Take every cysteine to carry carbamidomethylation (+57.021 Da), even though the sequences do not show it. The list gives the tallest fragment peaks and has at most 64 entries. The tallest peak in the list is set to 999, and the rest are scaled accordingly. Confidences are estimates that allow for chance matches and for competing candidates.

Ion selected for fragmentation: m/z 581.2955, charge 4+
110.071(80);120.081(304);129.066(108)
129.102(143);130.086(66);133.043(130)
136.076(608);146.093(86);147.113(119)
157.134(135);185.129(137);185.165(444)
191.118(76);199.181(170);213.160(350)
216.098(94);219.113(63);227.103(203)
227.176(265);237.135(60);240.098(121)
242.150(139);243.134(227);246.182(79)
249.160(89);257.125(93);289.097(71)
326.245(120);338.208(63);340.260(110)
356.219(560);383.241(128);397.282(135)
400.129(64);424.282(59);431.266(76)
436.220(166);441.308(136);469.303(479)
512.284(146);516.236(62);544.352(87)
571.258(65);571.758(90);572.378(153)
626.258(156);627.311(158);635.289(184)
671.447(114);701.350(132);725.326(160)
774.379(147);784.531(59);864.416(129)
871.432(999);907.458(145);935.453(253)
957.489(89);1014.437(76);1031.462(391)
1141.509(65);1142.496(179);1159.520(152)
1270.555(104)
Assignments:
- y(1), 147.113
- y(2), 246.182
- y(3), 383.241
- y(4), 512.284
- y(5), 627.311
- y(6), 774.379
- y(7), 871.432
- y(7)^2+, 436.220
- y(8), 1031.462
- y(8)^2+, 516.236
- y(9), 1159.520
- b(2), 213.160
- b(3), 326.245
- b(4), 397.282
- b(5), 544.352
- y(1)-H2O, 129.102
- y(1)-NH3, 130.086
- y(8)-NH3, 1014.437
- y(9)-H2O, 1141.509
- y(9)-NH3, 1142.496
- y(9)-H2O^2+, 571.258
- y(10)-NH3, 1270.555
- y(10)-H2O^2+, 635.289
- a(2), 185.165
- int IA-CO, 157.134
- int IA, 185.129
- int AF-CO, 191.118
- int LI-CO, 199.181
- int SQ, 216.098
- int AF, 219.113
- int LI, 227.176
- int HV, 237.135
- int LQ, 242.150
- int QQ, 257.125
- int QC, 289.097
- int PFDEH, 626.258
- int PFDEHV, 725.326
- imm H, 110.071
- imm F, 120.081
- imm C(cam), 133.043
- imm Y, 136.076
- y(9)-H2O^2+ isotope, 571.758
Putative peptide: VLIAFSQYLQQCPFDEHVK (99%)
Modifications: only the fixed ones | Chemical formula: C107H160N26O30S | Matched intensity: 68% | Bond coverage: 13 of 18 | Observed mass: 2321.153 Da | Order taken from the database: V1-L2, S6-Q10

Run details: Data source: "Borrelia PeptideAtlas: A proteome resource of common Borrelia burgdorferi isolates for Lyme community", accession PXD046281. The sample was obtained from Borreliella burgdorferi.